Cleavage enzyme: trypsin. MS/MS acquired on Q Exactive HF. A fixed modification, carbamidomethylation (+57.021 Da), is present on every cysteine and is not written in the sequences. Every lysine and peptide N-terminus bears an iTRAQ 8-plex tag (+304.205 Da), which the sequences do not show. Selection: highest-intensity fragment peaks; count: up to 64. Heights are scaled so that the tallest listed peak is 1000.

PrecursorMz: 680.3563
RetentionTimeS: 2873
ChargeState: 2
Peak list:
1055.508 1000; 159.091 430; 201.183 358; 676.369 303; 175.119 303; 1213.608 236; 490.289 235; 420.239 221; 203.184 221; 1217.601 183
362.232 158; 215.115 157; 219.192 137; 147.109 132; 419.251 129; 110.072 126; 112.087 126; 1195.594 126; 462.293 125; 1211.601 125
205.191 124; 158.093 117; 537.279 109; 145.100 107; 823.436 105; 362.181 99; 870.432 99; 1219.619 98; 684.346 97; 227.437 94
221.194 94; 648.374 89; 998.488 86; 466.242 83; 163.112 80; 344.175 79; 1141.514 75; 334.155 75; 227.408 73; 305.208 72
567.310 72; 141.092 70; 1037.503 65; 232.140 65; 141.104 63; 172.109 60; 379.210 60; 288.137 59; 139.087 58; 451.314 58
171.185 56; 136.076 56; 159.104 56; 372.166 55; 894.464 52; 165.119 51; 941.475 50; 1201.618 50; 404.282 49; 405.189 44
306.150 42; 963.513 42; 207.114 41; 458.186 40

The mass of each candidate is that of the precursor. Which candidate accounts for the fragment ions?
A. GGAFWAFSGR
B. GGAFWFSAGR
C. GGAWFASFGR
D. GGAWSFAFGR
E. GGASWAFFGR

Final answer: C, GGAWFASFGR. In terms of matched b and y ions, the counts are 13 for A, 11 for B, 15 for C, 11 for D and 9 for E.

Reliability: 99%
Identified fragments:
- imm. R-17, 112.087
- y1-17, 158.093
- imm. W, 159.091
- y1, 175.119
- y2-17, 215.115
- y2, 232.140
- y3-17, 362.181
- b1, 362.232
- y3, 379.210
- b2, 419.251
- a3, 462.293
- y4, 466.242
- b3, 490.289
- y5, 537.279
- a4, 648.374
- b4, 676.369
- y6, 684.346
- b5, 823.436
- y7, 870.432
- b6, 894.464
- y8, 941.475
- b7-18, 963.513
- y9, 998.488